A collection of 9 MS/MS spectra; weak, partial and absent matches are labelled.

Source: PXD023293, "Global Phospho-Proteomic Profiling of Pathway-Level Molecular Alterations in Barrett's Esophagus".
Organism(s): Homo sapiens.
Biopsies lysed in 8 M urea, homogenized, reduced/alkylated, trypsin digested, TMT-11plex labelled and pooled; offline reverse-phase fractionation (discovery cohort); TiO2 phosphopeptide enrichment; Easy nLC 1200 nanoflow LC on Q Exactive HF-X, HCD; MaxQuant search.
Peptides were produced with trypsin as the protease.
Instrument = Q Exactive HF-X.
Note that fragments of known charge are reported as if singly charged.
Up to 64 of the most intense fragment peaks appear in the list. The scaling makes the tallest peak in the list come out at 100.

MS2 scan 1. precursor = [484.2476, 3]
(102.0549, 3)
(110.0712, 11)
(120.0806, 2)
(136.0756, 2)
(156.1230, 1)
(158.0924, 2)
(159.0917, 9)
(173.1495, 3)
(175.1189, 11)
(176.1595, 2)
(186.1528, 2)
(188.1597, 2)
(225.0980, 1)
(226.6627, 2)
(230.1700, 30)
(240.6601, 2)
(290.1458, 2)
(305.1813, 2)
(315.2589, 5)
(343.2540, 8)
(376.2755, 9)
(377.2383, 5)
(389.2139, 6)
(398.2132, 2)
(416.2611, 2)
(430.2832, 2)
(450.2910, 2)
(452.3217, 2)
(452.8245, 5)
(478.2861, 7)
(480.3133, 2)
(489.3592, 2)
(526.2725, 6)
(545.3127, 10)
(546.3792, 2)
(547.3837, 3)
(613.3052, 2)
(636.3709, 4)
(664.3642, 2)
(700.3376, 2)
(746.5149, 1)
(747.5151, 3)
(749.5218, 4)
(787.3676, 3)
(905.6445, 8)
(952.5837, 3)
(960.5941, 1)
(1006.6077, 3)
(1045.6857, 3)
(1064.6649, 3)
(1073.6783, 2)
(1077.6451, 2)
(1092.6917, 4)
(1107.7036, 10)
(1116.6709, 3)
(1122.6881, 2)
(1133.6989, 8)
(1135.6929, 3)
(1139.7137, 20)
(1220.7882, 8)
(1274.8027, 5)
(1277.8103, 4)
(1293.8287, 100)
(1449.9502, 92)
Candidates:
1) (tmt)-FTWSSSHVDR (very strong)
Calculated mass: 1449.7204 Da; Share of listed intensity explained: 22%; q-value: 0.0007; Protein match: Protein FAM83F (FAM83F, Q8NEG4)
Ion assignments:
(102.0549, 3) (?)
(110.0712, 11) (H immonium)
(120.0806, 2) (F immonium)
(136.0756, 2) (?)
(156.1230, 1) (?)
(158.0924, 2) (y1-NH3)
(159.0917, 9) (W immonium)
(173.1495, 3) (?)
(175.1189, 11) (y1)
(176.1595, 2) (?)
(186.1528, 2) (?)
(188.1597, 2) (?)
(225.0980, 1) (?)
(226.6627, 2) (?)
(230.1700, 30) (whole tag)
(240.6601, 2) (?)
(290.1458, 2) (y2)
(305.1813, 2) (?)
(315.2589, 5) (?)
(343.2540, 8) (?)
(376.2755, 9) (?)
(377.2383, 5) (b1)
(389.2139, 6) (y3)
(398.2132, 2) (?)
(416.2611, 2) (?)
(430.2832, 2) (?)
(450.2910, 2) (a2)
(452.3217, 2) (?)
(452.8245, 5) (?)
(478.2861, 7) (b2)
(480.3133, 2) (?)
(489.3592, 2) (?)
(526.2725, 6) (y4)
(545.3127, 10) (?)
(546.3792, 2) (?)
(547.3837, 3) (?)
(613.3052, 2) (y5)
(636.3709, 4) (a3)
(664.3642, 2) (b3)
(700.3376, 2) (y6)
(746.5149, 1) (?)
(747.5151, 3) (?)
(749.5218, 4) (?)
(787.3676, 3) (y7)
(905.6445, 8) (?)
(952.5837, 3) (?)
(960.5941, 1) (?)
(1006.6077, 3) (?)
(1045.6857, 3) (?)
(1064.6649, 3) (?)
(1073.6783, 2) (?)
(1077.6451, 2) (?)
(1092.6917, 4) (?)
(1107.7036, 10) (?)
(1116.6709, 3) (?)
(1122.6881, 2) (?)
(1133.6989, 8) (?)
(1135.6929, 3) (?)
(1139.7137, 20) (?)
(1220.7882, 8) (?)
(1274.8027, 5) (?)
(1277.8103, 4) (?)
(1293.8287, 100) (?)
(1449.9502, 92) (?)

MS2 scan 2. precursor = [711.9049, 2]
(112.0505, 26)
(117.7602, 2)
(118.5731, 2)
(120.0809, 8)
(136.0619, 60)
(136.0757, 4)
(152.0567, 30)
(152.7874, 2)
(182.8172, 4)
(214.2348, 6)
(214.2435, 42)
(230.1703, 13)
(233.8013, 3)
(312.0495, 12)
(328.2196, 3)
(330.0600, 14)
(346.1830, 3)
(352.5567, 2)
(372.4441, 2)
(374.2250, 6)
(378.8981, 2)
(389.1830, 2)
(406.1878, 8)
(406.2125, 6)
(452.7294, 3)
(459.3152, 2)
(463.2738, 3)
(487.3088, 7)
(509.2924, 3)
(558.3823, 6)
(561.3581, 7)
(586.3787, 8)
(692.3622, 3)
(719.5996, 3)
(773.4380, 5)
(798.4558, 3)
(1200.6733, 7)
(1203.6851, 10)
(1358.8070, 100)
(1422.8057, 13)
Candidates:
1) (tmt)-GSLVM(ox)EGQK(tmt) (strong)
Calculated mass: 1421.7954 Da; Share of listed intensity explained: 16%; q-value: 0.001; Protein match: Alpha-2-macroglobulin-like protein 1 (A2ML1, A8K2U0)
Ion assignments:
(112.0505, 26) (?)
(117.7602, 2) (?)
(118.5731, 2) (?)
(120.0809, 8) (?)
(136.0619, 60) (?)
(136.0757, 4) (?)
(152.0567, 30) (?)
(152.7874, 2) (?)
(182.8172, 4) (?)
(214.2348, 6) (?)
(214.2435, 42) (?)
(230.1703, 13) (whole tag)
(233.8013, 3) (?)
(312.0495, 12) (?)
(328.2196, 3) (?)
(330.0600, 14) (?)
(346.1830, 3) (?)
(352.5567, 2) (?)
(372.4441, 2) (?)
(374.2250, 6) (b2)
(378.8981, 2) (?)
(389.1830, 2) (?)
(406.1878, 8) (?)
(406.2125, 6) (?)
(452.7294, 3) (?)
(459.3152, 2) (a3)
(463.2738, 3) (?)
(487.3088, 7) (b3)
(509.2924, 3) (?)
(558.3823, 6) (a4)
(561.3581, 7) (y3)
(586.3787, 8) (b4)
(692.3622, 3) (?)
(719.5996, 3) (?)
(773.4380, 5) (y5-CH4SO)
(798.4558, 3) (b6-CH4SO)
(1200.6733, 7) (?)
(1203.6851, 10) (?)
(1358.8070, 100) (?)
(1422.8057, 13) (precursor)

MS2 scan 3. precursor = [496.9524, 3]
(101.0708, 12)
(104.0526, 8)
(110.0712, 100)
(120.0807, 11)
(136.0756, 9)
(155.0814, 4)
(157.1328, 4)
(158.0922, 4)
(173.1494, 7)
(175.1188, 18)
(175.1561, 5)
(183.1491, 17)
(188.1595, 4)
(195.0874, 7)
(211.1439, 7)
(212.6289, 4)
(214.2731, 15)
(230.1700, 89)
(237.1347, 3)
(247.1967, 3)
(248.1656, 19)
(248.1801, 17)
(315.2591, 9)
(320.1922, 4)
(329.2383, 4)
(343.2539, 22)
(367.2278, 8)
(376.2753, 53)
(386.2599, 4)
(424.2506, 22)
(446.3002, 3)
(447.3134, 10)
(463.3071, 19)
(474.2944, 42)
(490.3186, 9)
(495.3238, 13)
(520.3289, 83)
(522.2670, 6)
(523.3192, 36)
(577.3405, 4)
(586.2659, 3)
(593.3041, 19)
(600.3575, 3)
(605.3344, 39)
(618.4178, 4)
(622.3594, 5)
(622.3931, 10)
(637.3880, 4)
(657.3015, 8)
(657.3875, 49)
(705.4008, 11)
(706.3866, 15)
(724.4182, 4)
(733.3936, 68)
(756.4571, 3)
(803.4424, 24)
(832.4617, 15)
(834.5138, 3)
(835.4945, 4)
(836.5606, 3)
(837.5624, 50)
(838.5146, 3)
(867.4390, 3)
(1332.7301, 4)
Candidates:
1) (tmt)-IMMQVHGSK(tmt) (very strong)
Calculated mass: 1487.8358 Da; Share of listed intensity explained: 60%; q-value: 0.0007; Protein match: Mitochondrial adenyl nucleotide antiporter SLC25A24 (SLC25A24, Q6NUK1)
Ion assignments:
(101.0708, 12) (Q immonium)
(104.0526, 8) (M immonium)
(110.0712, 100) (H immonium)
(120.0807, 11) (?)
(136.0756, 9) (?)
(155.0814, 4) (?)
(157.1328, 4) (?)
(158.0922, 4) (?)
(173.1494, 7) (?)
(175.1188, 18) (?)
(175.1561, 5) (?)
(183.1491, 17) (?)
(188.1595, 4) (?)
(195.0874, 7) (int(HG))
(211.1439, 7) (?)
(212.6289, 4) (?)
(214.2731, 15) (?)
(230.1700, 89) (whole tag)
(237.1347, 3) (int(VH))
(247.1967, 3) (?)
(248.1656, 19) (?)
(248.1801, 17) (?)
(315.2591, 9) (a1)
(320.1922, 4) (y4-H2O 2+)
(329.2383, 4) (?)
(343.2539, 22) (b1)
(367.2278, 8) (?)
(376.2753, 53) (y1)
(386.2599, 4) (?)
(424.2506, 22) (?)
(446.3002, 3) (a2)
(447.3134, 10) (?)
(463.3071, 19) (y2)
(474.2944, 42) (b2)
(490.3186, 9) (?)
(495.3238, 13) (?)
(520.3289, 83) (y3)
(522.2670, 6) (?)
(523.3192, 36) (?)
(577.3405, 4) (a3)
(586.2659, 3) (?)
(593.3041, 19) (?)
(600.3575, 3) (?)
(605.3344, 39) (b3)
(618.4178, 4) (?)
(622.3594, 5) (?)
(622.3931, 10) (?)
(637.3880, 4) (?)
(657.3015, 8) (?)
(657.3875, 49) (y4)
(705.4008, 11) (a4)
(706.3866, 15) (?)
(724.4182, 4) (?)
(733.3936, 68) (b4)
(756.4571, 3) (y5)
(803.4424, 24) (?)
(832.4617, 15) (b5)
(834.5138, 3) (?)
(835.4945, 4) (?)
(836.5606, 3) (?)
(837.5624, 50) (?)
(838.5146, 3) (?)
(867.4390, 3) (?)
(1332.7301, 4) (?)

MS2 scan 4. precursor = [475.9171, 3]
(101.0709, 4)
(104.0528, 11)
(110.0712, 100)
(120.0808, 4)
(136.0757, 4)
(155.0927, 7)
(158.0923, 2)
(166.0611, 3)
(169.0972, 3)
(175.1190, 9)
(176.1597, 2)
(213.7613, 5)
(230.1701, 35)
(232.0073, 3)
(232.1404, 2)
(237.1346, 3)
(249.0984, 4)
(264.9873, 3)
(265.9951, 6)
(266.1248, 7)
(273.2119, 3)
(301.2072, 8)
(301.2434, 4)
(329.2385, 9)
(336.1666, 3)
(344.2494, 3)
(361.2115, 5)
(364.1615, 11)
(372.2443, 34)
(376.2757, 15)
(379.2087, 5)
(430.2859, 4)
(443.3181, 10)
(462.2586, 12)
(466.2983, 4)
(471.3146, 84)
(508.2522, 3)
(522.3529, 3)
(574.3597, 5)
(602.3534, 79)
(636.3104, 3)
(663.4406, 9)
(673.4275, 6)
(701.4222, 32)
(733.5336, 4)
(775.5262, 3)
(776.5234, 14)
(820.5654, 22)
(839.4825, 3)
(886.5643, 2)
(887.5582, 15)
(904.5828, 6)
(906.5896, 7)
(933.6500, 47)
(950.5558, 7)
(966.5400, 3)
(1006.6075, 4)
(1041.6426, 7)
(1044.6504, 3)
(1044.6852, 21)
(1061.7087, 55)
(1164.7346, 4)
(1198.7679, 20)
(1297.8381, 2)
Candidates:
1) (tmt)-MTISQQEFGR (strong)
Calculated mass: 1424.7285 Da; Share of listed intensity explained: 11%; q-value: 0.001; Protein match: 26S proteasome non-ATPase regulatory subunit 4 (PSMD4, P55036)
Ion assignments:
(101.0709, 4) (Q immonium)
(104.0528, 11) (M immonium)
(110.0712, 100) (?)
(120.0808, 4) (F immonium)
(136.0757, 4) (?)
(155.0927, 7) (?)
(158.0923, 2) (y1-NH3)
(166.0611, 3) (?)
(169.0972, 3) (?)
(175.1190, 9) (y1)
(176.1597, 2) (?)
(213.7613, 5) (?)
(230.1701, 35) (whole tag)
(232.0073, 3) (?)
(232.1404, 2) (y2)
(237.1346, 3) (?)
(249.0984, 4) (?)
(264.9873, 3) (?)
(265.9951, 6) (?)
(266.1248, 7) (?)
(273.2119, 3) (?)
(301.2072, 8) (?)
(301.2434, 4) (?)
(329.2385, 9) (?)
(336.1666, 3) (?)
(344.2494, 3) (?)
(361.2115, 5) (b1)
(364.1615, 11) (?)
(372.2443, 34) (?)
(376.2757, 15) (?)
(379.2087, 5) (y3)
(430.2859, 4) (?)
(443.3181, 10) (?)
(462.2586, 12) (b2)
(466.2983, 4) (?)
(471.3146, 84) (?)
(508.2522, 3) (y4)
(522.3529, 3) (?)
(574.3597, 5) (?)
(602.3534, 79) (?)
(636.3104, 3) (y5)
(663.4406, 9) (?)
(673.4275, 6) (?)
(701.4222, 32) (?)
(733.5336, 4) (?)
(775.5262, 3) (?)
(776.5234, 14) (?)
(820.5654, 22) (?)
(839.4825, 3) (?)
(886.5643, 2) (?)
(887.5582, 15) (?)
(904.5828, 6) (?)
(906.5896, 7) (?)
(933.6500, 47) (?)
(950.5558, 7) (?)
(966.5400, 3) (?)
(1006.6075, 4) (?)
(1041.6426, 7) (?)
(1044.6504, 3) (?)
(1044.6852, 21) (?)
(1061.7087, 55) (?)
(1164.7346, 4) (?)
(1198.7679, 20) (?)
(1297.8381, 2) (?)

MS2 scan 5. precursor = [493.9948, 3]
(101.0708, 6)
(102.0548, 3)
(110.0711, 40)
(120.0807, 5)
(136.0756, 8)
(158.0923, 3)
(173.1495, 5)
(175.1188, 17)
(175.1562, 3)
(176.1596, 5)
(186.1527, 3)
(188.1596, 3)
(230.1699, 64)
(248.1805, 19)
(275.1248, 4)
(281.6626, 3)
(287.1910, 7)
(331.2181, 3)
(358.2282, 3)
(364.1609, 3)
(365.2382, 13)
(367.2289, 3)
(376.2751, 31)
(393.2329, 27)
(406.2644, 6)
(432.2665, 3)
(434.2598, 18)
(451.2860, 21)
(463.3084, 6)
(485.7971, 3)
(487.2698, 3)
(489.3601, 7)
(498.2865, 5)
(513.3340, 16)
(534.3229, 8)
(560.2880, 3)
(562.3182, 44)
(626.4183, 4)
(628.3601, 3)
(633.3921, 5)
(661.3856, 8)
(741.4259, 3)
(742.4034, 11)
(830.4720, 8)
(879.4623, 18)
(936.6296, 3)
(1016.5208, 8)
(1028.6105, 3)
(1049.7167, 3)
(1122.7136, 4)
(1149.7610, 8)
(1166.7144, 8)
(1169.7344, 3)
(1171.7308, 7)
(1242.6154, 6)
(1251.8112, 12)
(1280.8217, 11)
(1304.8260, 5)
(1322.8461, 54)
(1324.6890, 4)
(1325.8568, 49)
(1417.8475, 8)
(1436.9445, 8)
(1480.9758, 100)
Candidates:
1) (tmt)-TTITTK(tmt)K(tmt) (moderate)
Ion assignments:
(101.0708, 6) (?)
(102.0548, 3) (?)
(110.0711, 40) (?)
(120.0807, 5) (?)
(136.0756, 8) (?)
(158.0923, 3) (?)
(173.1495, 5) (?)
(175.1188, 17) (?)
(175.1562, 3) (?)
(176.1596, 5) (?)
(186.1527, 3) (?)
(188.1596, 3) (?)
(230.1699, 64) (whole tag)
(248.1805, 19) (?)
(275.1248, 4) (?)
(281.6626, 3) (?)
(287.1910, 7) (?)
(331.2181, 3) (b1)
(358.2282, 3) (?)
(364.1609, 3) (?)
(365.2382, 13) (?)
(367.2289, 3) (?)
(376.2751, 31) (y1)
(393.2329, 27) (?)
(406.2644, 6) (?)
(432.2665, 3) (b2)
(434.2598, 18) (?)
(451.2860, 21) (?)
(463.3084, 6) (?)
(485.7971, 3) (?)
(487.2698, 3) (?)
(489.3601, 7) (?)
(498.2865, 5) (?)
(513.3340, 16) (?)
(534.3229, 8) (?)
(560.2880, 3) (?)
(562.3182, 44) (?)
(626.4183, 4) (?)
(628.3601, 3) (?)
(633.3921, 5) (?)
(661.3856, 8) (?)
(741.4259, 3) (?)
(742.4034, 11) (?)
(830.4720, 8) (?)
(879.4623, 18) (?)
(936.6296, 3) (?)
(1016.5208, 8) (?)
(1028.6105, 3) (?)
(1049.7167, 3) (?)
(1122.7136, 4) (?)
(1149.7610, 8) (y6)
(1166.7144, 8) (?)
(1169.7344, 3) (?)
(1171.7308, 7) (?)
(1242.6154, 6) (?)
(1251.8112, 12) (?)
(1280.8217, 11) (?)
(1304.8260, 5) (?)
(1322.8461, 54) (?)
(1324.6890, 4) (?)
(1325.8568, 49) (?)
(1417.8475, 8) (?)
(1436.9445, 8) (?)
(1480.9758, 100) (?)

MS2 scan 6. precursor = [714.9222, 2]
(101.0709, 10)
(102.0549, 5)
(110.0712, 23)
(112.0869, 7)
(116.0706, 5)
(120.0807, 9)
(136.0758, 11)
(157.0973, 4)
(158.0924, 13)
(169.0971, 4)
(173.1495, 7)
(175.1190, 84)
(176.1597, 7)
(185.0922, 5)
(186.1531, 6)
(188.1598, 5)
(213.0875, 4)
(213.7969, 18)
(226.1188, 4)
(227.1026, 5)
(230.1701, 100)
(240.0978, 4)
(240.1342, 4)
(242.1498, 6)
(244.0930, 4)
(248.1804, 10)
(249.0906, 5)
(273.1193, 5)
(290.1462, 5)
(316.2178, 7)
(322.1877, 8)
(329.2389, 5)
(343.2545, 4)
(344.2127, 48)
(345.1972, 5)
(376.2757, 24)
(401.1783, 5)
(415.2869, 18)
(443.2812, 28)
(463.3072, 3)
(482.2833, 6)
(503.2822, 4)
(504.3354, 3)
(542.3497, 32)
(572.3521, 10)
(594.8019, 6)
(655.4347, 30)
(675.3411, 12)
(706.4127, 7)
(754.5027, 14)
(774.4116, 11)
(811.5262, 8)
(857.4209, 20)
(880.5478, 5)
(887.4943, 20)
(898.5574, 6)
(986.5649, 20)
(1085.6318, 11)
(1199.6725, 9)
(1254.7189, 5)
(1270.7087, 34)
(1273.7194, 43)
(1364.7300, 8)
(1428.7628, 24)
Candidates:
1) (tmt)-NVVLVGSLQDR (very strong)
Calculated mass: 1427.8299 Da; Share of listed intensity explained: 59%; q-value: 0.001; Protein match: Protein FAM135A (FAM135A, Q9P2D6)
Ion assignments:
(101.0709, 10) (Q immonium)
(102.0549, 5) (?)
(110.0712, 23) (?)
(112.0869, 7) (R-NH3 immonium)
(116.0706, 5) (?)
(120.0807, 9) (?)
(136.0758, 11) (?)
(157.0973, 4) (int(VG))
(158.0924, 13) (y1-NH3)
(169.0971, 4) (?)
(173.1495, 7) (?)
(175.1190, 84) (y1)
(176.1597, 7) (?)
(185.0922, 5) (?)
(186.1531, 6) (?)
(188.1598, 5) (?)
(213.0875, 4) (?)
(213.7969, 18) (?)
(226.1188, 4) (?)
(227.1026, 5) (?)
(230.1701, 100) (whole tag)
(240.0978, 4) (?)
(240.1342, 4) (?)
(242.1498, 6) (int(LQ))
(244.0930, 4) (int(QD))
(248.1804, 10) (?)
(249.0906, 5) (?)
(273.1193, 5) (y2-NH3)
(290.1462, 5) (y2)
(316.2178, 7) (a1)
(322.1877, 8) (?)
(329.2389, 5) (?)
(343.2545, 4) (?)
(344.2127, 48) (b1)
(345.1972, 5) (?)
(376.2757, 24) (?)
(401.1783, 5) (y3-NH3)
(415.2869, 18) (a2)
(443.2812, 28) (b2)
(463.3072, 3) (?)
(482.2833, 6) (?)
(503.2822, 4) (?)
(504.3354, 3) (?)
(542.3497, 32) (b3)
(572.3521, 10) (?)
(594.8019, 6) (?)
(655.4347, 30) (b4)
(675.3411, 12) (y6)
(706.4127, 7) (precursor-NH3 2+)
(754.5027, 14) (b5)
(774.4116, 11) (y7)
(811.5262, 8) (b6)
(857.4209, 20) (?)
(880.5478, 5) (b7-H2O)
(887.4943, 20) (y8)
(898.5574, 6) (b7)
(986.5649, 20) (y9)
(1085.6318, 11) (y10)
(1199.6725, 9) (?)
(1254.7189, 5) (b10)
(1270.7087, 34) (?)
(1273.7194, 43) (?)
(1364.7300, 8) (?)
(1428.7628, 24) (?)

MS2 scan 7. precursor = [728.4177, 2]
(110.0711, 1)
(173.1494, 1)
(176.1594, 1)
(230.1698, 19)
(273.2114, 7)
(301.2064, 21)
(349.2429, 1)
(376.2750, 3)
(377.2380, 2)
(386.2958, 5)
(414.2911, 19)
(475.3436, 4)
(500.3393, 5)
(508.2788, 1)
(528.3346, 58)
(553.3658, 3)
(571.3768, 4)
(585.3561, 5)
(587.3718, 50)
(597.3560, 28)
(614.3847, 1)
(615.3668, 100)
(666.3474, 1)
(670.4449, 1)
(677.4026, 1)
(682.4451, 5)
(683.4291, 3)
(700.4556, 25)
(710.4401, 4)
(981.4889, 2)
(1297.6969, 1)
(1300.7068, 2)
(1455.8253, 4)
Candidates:
1) (tmt)-FMGTISDVK(tmt) (strong)
Calculated mass: 1454.8209 Da; Share of listed intensity explained: 10%; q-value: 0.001; Protein match: C-type lectin domain family 4 member K (CD207, Q9UJ71)
Ion assignments:
(110.0711, 1) (?)
(173.1494, 1) (?)
(176.1594, 1) (?)
(230.1698, 19) (whole tag)
(273.2114, 7) (?)
(301.2064, 21) (?)
(349.2429, 1) (a1)
(376.2750, 3) (y1)
(377.2380, 2) (b1)
(386.2958, 5) (?)
(414.2911, 19) (?)
(475.3436, 4) (y2)
(500.3393, 5) (?)
(508.2788, 1) (b2)
(528.3346, 58) (?)
(553.3658, 3) (?)
(571.3768, 4) (?)
(585.3561, 5) (?)
(587.3718, 50) (?)
(597.3560, 28) (?)
(614.3847, 1) (?)
(615.3668, 100) (?)
(666.3474, 1) (b4)
(670.4449, 1) (?)
(677.4026, 1) (y4)
(682.4451, 5) (?)
(683.4291, 3) (?)
(700.4556, 25) (?)
(710.4401, 4) (?)
(981.4889, 2) (b7)
(1297.6969, 1) (?)
(1300.7068, 2) (?)
(1455.8253, 4) (precursor)

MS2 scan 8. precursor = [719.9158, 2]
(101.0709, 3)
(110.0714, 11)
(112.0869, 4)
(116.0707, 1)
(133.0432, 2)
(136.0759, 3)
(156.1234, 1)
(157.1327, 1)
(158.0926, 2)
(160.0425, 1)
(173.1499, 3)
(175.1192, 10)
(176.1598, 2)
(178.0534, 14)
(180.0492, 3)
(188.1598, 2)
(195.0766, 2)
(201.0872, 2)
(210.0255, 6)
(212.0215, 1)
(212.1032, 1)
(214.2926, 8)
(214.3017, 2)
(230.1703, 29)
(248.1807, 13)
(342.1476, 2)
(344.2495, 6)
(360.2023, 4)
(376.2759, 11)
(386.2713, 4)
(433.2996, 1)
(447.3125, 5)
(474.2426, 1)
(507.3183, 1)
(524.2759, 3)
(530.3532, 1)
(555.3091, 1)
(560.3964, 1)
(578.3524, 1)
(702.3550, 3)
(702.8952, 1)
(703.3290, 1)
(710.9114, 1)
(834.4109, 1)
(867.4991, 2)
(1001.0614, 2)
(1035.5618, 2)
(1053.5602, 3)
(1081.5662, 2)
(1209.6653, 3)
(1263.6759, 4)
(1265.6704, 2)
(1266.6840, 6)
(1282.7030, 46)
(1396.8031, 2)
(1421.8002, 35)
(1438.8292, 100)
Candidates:
1) (tmt)-RGEFC(cam)IAK(tmt) (strong)
Calculated mass: 1437.8168 Da; Share of listed intensity explained: 43%; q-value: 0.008; Protein match: Staphylococcal nuclease domain-containing protein 1 (SND1, Q7KZF4)
Ion assignments:
(101.0709, 3) (?)
(110.0714, 11) (?)
(112.0869, 4) (R-NH3 immonium)
(116.0707, 1) (?)
(133.0432, 2) (C(cam) immonium)
(136.0759, 3) (?)
(156.1234, 1) (?)
(157.1327, 1) (?)
(158.0926, 2) (?)
(160.0425, 1) (?)
(173.1499, 3) (?)
(175.1192, 10) (?)
(176.1598, 2) (?)
(178.0534, 14) (?)
(180.0492, 3) (?)
(188.1598, 2) (?)
(195.0766, 2) (?)
(201.0872, 2) (?)
(210.0255, 6) (?)
(212.0215, 1) (?)
(212.1032, 1) (?)
(214.2926, 8) (?)
(214.3017, 2) (?)
(230.1703, 29) (whole tag)
(248.1807, 13) (?)
(342.1476, 2) (?)
(344.2495, 6) (?)
(360.2023, 4) (b4 2+)
(376.2759, 11) (y1)
(386.2713, 4) (b1)
(433.2996, 1) (?)
(447.3125, 5) (y2)
(474.2426, 1) (?)
(507.3183, 1) (?)
(524.2759, 3) (?)
(530.3532, 1) (?)
(555.3091, 1) (b3-NH3)
(560.3964, 1) (y3)
(578.3524, 1) (?)
(702.3550, 3) (?)
(702.8952, 1) (?)
(703.3290, 1) (?)
(710.9114, 1) (precursor-H2O 2+)
(834.4109, 1) (?)
(867.4991, 2) (y5)
(1001.0614, 2) (?)
(1035.5618, 2) (?)
(1053.5602, 3) (y7)
(1081.5662, 2) (?)
(1209.6653, 3) (?)
(1263.6759, 4) (?)
(1265.6704, 2) (?)
(1266.6840, 6) (?)
(1282.7030, 46) (?)
(1396.8031, 2) (?)
(1421.8002, 35) (?)
(1438.8292, 100) (precursor)

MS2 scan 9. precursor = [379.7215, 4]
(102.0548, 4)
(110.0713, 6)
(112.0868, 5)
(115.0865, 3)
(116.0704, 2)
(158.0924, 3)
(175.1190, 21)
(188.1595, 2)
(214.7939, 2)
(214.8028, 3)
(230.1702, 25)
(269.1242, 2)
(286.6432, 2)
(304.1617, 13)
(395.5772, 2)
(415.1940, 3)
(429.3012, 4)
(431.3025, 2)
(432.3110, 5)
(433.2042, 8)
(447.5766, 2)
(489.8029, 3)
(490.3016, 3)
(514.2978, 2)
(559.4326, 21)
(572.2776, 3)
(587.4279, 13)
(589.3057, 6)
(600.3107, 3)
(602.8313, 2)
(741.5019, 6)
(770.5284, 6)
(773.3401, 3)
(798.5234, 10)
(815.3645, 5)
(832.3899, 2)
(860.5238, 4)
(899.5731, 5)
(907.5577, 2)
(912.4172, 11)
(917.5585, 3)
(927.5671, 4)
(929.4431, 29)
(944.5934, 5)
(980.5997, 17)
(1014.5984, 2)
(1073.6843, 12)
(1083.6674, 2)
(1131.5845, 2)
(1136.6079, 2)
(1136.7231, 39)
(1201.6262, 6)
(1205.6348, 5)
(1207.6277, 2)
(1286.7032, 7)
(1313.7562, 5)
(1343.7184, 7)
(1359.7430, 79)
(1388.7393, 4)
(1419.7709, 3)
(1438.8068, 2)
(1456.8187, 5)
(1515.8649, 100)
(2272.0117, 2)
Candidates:
1) (tmt)-K(tmt)PGGEREER (very strong)
Calculated mass: 1514.8571 Da; Share of listed intensity explained: 54%; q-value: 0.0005; Protein match: Nucleolar transcription factor 1 (UBTF, P17480)
Ion assignments:
(102.0548, 4) (E immonium)
(110.0713, 6) (?)
(112.0868, 5) (R-NH3 immonium)
(115.0865, 3) (?)
(116.0704, 2) (?)
(158.0924, 3) (y1-NH3)
(175.1190, 21) (y1)
(188.1595, 2) (?)
(214.7939, 2) (?)
(214.8028, 3) (?)
(230.1702, 25) (whole tag)
(269.1242, 2) (?)
(286.6432, 2) (y4-NH3 2+)
(304.1617, 13) (y2)
(395.5772, 2) (?)
(415.1940, 3) (y3-H2O)
(429.3012, 4) (?)
(431.3025, 2) (?)
(432.3110, 5) (?)
(433.2042, 8) (y3)
(447.5766, 2) (?)
(489.8029, 3) (?)
(490.3016, 3) (?)
(514.2978, 2) (?)
(559.4326, 21) (a1)
(572.2776, 3) (y4-NH3)
(587.4279, 13) (b1)
(589.3057, 6) (y4)
(600.3107, 3) (?)
(602.8313, 2) (?)
(741.5019, 6) (b3)
(770.5284, 6) (a4)
(773.3401, 3) (?)
(798.5234, 10) (b4)
(815.3645, 5) (y7-NH3)
(832.3899, 2) (y7)
(860.5238, 4) (?)
(899.5731, 5) (a5)
(907.5577, 2) (?)
(912.4172, 11) (y8-NH3)
(917.5585, 3) (?)
(927.5671, 4) (b5)
(929.4431, 29) (y8)
(944.5934, 5) (?)
(980.5997, 17) (?)
(1014.5984, 2) (?)
(1073.6843, 12) (?)
(1083.6674, 2) (b6)
(1131.5845, 2) (?)
(1136.6079, 2) (?)
(1136.7231, 39) (?)
(1201.6262, 6) (?)
(1205.6348, 5) (?)
(1207.6277, 2) (?)
(1286.7032, 7) (?)
(1313.7562, 5) (?)
(1343.7184, 7) (?)
(1359.7430, 79) (?)
(1388.7393, 4) (?)
(1419.7709, 3) (?)
(1438.8068, 2) (?)
(1456.8187, 5) (?)
(1515.8649, 100) (precursor)
(2272.0117, 2) (?)